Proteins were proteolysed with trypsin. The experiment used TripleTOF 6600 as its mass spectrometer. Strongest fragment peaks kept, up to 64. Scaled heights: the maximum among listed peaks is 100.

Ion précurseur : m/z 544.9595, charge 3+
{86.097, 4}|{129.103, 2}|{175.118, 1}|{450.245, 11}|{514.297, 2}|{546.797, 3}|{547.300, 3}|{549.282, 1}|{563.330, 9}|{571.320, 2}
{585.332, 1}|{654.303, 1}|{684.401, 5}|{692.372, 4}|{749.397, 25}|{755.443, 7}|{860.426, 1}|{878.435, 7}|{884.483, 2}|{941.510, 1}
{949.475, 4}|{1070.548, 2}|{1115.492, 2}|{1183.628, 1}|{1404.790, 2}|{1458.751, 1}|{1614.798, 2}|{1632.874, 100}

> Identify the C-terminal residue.
That is arginine (R).

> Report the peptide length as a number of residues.
15 amino acid residues.

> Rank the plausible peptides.
GLKQSGLAEGEIFQR - 0.99

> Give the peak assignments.
1632.874 is precursor | 749.397 is y6 | 450.245 is y3 | 563.330 is y4 | 755.443 is b8 | 878.435 is y7 | 684.401 is b7 | 86.097 is L/I immonium | 949.475 is y8 | 692.372 is y5 | 514.297 is b5 | 1070.548 is b11 | 571.320 is b6 | 884.483 is b9 | 175.118 is y1 | 941.510 is b10 | 1183.628 is b12 | 860.426 is y7-H2O | 1458.751 is b14

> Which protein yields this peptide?
Outer membrane protein assembly factor BamA (bamA, A0A0N9WWP4), residues 112 to 126 (not unique: other genes encoding it, 3).

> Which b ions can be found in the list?
b5, b6, b7, b8, b9, b10, b11, b12 and b14.

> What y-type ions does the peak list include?
y1, y3, y4, y5, y6, y7 and y8.